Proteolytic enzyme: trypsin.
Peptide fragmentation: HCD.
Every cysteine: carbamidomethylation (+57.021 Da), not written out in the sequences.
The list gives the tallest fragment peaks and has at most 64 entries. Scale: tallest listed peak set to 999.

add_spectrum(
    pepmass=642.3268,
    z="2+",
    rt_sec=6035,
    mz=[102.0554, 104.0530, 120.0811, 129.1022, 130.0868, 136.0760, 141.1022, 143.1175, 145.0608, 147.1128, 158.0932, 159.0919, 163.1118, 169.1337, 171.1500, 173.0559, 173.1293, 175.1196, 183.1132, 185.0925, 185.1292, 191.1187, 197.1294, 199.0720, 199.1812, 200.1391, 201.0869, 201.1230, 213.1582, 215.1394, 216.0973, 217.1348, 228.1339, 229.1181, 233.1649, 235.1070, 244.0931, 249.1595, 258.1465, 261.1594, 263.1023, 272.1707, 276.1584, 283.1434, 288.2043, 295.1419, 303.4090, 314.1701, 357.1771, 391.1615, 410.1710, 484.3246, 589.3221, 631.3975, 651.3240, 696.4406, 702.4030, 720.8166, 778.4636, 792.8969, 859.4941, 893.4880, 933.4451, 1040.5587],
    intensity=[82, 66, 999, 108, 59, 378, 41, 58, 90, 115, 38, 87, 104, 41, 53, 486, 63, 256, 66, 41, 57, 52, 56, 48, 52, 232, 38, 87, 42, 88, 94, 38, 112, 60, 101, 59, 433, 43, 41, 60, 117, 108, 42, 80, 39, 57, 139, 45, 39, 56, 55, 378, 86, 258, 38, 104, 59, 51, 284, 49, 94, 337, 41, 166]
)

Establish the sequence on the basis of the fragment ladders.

The neutral mass of the precursor (m/z 642.3268, 2+) is 1282.639 Da.

y ions read from the C-terminal end; the starting point is water plus a proton (19.018):
y1 175.1196: +156.1018 = R
y2 288.2043: +113.0847 = L/I
y4 484.3246: +196.1203 = perhaps P + V (order unknown)
y5 631.3975: +147.0729 = F
y6 778.4636: +147.0661 = F
y7 893.4880: +115.0244 = D
y8 1040.5587: +147.0707 = F
What remains between the final y ion and the whole peptide (MH+)? 243.09 = perhaps D + Q, or E + N, or G + W (order unknown)

Start at 1.007 (a proton) and follow the b series from the N-terminus:
b2 173.0559: +172.0486 = perhaps D + G (order unknown)
b3 244.0931: +71.0372 = A
b4 391.1615: +147.0684 = F

So far the sequence reads <gap 172.0486>AFDFF<gap 196.1203>LR, with masses in place of the unread parts. Each L may be isoleucine.

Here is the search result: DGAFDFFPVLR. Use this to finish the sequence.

The gap of 172.0486 is DG, calculated 172.048.
The gap of 196.1203 is PV, calculated 196.121.
Its calculated mass is 1282.635 Da, and the precursor gives 1282.639.

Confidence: confident
What each peak is: imm(F) at 120.0811, b2 at 173.0559, b3 at 244.0931, y4 at 484.3246, y7 at 893.4880, y6 at 778.4636, y5 at 631.3975, y1 at 175.1196, y8 at 1040.5587, FD internal at 263.1023, a3 at 216.0973, a2 at 145.0608, FD-CO internal at 235.1070, FF internal at 295.1419, b4 at 391.1615, PV internal at 197.1294, FDF internal at 410.1710, VL internal at 213.1582, PV-CO internal at 169.1337, y2 at 288.2043, y1-NH3 at 158.0932